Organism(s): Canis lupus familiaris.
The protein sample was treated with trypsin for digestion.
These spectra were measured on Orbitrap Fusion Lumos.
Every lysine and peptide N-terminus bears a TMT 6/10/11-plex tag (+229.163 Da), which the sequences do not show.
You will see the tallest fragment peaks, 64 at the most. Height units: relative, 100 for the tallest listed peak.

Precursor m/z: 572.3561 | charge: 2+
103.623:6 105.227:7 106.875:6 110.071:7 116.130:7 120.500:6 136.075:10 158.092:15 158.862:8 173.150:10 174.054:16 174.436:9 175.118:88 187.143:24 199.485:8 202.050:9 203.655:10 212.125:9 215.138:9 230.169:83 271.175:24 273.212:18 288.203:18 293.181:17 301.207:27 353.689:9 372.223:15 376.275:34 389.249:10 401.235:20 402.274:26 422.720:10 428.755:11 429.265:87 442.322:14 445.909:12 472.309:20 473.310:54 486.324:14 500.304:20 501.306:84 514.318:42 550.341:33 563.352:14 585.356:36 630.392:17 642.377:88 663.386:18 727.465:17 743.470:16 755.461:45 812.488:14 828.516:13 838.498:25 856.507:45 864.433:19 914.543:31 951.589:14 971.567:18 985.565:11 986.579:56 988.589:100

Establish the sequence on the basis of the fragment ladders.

Neutral mass 1142.698 Da (precursor m/z 572.3561, 2+).

Series: y; read from: C-terminus; start: water plus a proton (19.018):
y1 175.118: +156.100 = R
y2 288.203: +113.085 = L/I
y3 389.249: +101.046 = T
y ion 630.392: +241.143 = perhaps L/I + Q (order unknown)
y ion 743.470: +113.078 = L/I
MH+ minus the last y ion: 400.23 = perhaps G + N, after taking off the terminal +229.16 (order unknown)

b series (read from the N-terminus; start 1.007, a proton):
b2 401.235: +400.228 = perhaps G + N, after taking off the terminal +229.16 (order unknown)
b3 514.318: +113.083 = L/I
b4 585.356: +71.038 = A
b5 642.377: +57.021 = G
b6 755.461: +113.084 = L/I
b7 856.507: +101.046 = T
Difference between MH+ less water and the last b ion: 269.19 = perhaps L/I + R (order unknown)

Reading, N- to C-terminus: [400.228 Da]LAGLTLR (unresolved stretches are given as masses). L is written for L/I.

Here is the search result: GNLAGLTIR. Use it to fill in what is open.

400.228 Da is [TMT6plex]-GN, whose residues add up to 400.227.
Total: 1142.697 Da calculated, 1142.698 Da from the precursor.

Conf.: 0.99
Assigned peaks:
- y1-NH3, 158.092
- y1, 175.118
- LT-CO internal, 187.143
- LT internal, 215.138
- tag ion, 230.169
- y2-NH3, 271.175
- y2, 288.203
- y3-NH3, 372.223
- y3, 389.249
- b2, 401.235
- y8++, 429.265
- a3, 486.324
- b3, 514.318
- precursor-H2O++, 563.352
- b4, 585.356
- y6, 630.392
- b5, 642.377
- a6, 727.465
- y7, 743.470
- b6, 755.461
- a7, 828.516
- b7-H2O, 838.498
- b7, 856.507
- b8-H2O, 951.589